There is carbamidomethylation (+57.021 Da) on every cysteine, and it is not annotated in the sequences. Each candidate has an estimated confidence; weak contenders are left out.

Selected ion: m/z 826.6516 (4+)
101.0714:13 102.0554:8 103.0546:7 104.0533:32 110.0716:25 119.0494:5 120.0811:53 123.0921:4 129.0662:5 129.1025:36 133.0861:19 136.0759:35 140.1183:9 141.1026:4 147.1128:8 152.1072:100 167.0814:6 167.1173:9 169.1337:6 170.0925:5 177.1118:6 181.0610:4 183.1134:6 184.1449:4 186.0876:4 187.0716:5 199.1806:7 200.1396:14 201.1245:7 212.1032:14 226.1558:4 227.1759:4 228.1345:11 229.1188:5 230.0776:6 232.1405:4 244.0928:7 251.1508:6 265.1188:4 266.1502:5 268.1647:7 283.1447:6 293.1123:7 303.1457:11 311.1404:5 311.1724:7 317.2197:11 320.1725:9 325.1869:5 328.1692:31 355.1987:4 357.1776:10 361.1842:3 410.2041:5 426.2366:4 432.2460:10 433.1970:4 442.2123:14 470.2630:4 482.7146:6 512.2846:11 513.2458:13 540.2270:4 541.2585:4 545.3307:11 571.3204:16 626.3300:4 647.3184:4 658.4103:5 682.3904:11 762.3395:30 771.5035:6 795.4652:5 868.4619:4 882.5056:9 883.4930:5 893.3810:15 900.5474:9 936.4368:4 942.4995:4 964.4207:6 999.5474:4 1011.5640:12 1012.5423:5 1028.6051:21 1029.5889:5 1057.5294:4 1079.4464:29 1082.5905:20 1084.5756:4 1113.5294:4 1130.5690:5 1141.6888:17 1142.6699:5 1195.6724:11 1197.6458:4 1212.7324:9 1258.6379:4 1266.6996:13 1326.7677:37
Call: YRPETDMADLDNFDSAK[Crotonyl]AIAESIGIHVEK - confident, 99%
PTMs: crotonylation on K17
Calculated mass: 3302.5765 Da
Precursor mass error: +0.2 ppm
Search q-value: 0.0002
Species: Escherichia coli
Residues the ladder does not order: Y1-R2, P3-T5, L10-F13, D14-K17, A20-E21, G24-I25, H26-E28
Peaks accounted for:
ion	m/z
E immonium	102.0554
M immonium	104.0533
H immonium	110.0716
F immonium	120.0811
y1-H2O	129.1025
Y immonium	136.0759
y1	147.1128
y6^3	228.1345
b2-NH3	303.1457
b2	320.1725
SAK[Crotonyl] internal	355.1987
SAK[Crotonyl]A internal	426.2366
b8^2	482.7146
y4	512.2846
b9^2	540.2270
b5	647.3184
y6	682.3904
b6	762.3395
y7	795.4652
y16^2	868.4619
y8	882.5056
b7	893.3810
b8	964.4207
b9	1079.4464
y10	1082.5905
y11	1195.6724
y12	1266.6996

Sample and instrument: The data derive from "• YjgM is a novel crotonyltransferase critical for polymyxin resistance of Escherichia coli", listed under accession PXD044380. Derived from Escherichia coli. Sample details: material: whole-cell protein; genotype: wild type; extract: crotonyl-lysine peptide enrichment. The proteins were cleaved with trypsin. The spectra come from Q Exactive, and fragmentation was by HCD.